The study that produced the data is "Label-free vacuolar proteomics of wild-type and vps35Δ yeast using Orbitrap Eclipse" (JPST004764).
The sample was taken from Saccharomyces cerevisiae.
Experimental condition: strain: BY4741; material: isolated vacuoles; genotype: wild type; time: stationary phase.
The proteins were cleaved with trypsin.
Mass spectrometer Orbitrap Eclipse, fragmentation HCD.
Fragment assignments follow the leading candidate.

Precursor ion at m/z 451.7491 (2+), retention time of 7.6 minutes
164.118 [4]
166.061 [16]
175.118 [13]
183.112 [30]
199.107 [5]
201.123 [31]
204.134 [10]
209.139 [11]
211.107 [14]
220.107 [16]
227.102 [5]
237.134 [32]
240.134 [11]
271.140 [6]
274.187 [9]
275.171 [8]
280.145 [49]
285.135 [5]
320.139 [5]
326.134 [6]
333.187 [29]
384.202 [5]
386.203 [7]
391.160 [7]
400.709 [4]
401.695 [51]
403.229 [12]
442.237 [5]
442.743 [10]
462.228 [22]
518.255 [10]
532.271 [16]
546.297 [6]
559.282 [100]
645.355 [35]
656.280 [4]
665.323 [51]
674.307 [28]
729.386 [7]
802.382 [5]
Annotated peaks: [(175.12, "y1+"), (274.19, "y2+"), (403.23, "y3+"), (532.27, "y4+"), (645.36, "y5+"), (386.20, "y3-NH3+"), (240.13, "b2-H2O+"), (442.74, "prec-H2O++")]
Suggested sequence: EKLEEVR - 99%
Modified residues: none; Error: -3.6 ppm; Stretches of unproven order: E1-K2
Probably mixed in: VHFDQAGK/2 at m/z 451.23, with y2+ 204.13, b2+ 237.13, y3+ 275.17, b3+ 384.20, y5+ 518.26, y6+ 665.32, y7+ 802.38